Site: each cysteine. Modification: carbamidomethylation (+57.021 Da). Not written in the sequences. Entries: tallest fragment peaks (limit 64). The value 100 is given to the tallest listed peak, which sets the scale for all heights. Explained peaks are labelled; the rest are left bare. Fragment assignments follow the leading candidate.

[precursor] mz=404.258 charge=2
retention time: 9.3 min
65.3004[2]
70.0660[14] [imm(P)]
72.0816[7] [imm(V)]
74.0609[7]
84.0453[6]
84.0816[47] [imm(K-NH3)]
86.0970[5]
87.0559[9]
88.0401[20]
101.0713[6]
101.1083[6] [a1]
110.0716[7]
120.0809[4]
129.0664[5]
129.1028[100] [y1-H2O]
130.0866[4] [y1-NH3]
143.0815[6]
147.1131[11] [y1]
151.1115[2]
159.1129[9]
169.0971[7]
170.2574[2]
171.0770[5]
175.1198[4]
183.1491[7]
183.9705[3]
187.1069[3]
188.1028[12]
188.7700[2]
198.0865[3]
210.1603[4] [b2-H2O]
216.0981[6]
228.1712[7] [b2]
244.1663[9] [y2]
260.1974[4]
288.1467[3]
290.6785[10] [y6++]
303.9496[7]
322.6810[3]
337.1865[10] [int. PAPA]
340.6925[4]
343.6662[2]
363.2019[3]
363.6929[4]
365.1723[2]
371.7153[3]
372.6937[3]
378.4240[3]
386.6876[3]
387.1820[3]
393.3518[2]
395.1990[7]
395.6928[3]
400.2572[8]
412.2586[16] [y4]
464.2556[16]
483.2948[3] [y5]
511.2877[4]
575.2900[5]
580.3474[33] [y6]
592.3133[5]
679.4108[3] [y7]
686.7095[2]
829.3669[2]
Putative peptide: KVPAPAPK (0.99)
Theoretical neutral mass: 806.5014 Da
Matched intensity: 54%
Backbone bonds with an ion: 6 of 7
Source protein: Titin (Ttn, A2ASS6)
Residues: 10467-10474
Stretches of unproven order: P5-A6

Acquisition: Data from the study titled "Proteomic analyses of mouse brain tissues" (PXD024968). Source species: Mus musculus. Cleaved with trypsin. Acquired on Q Exactive HF with HCD.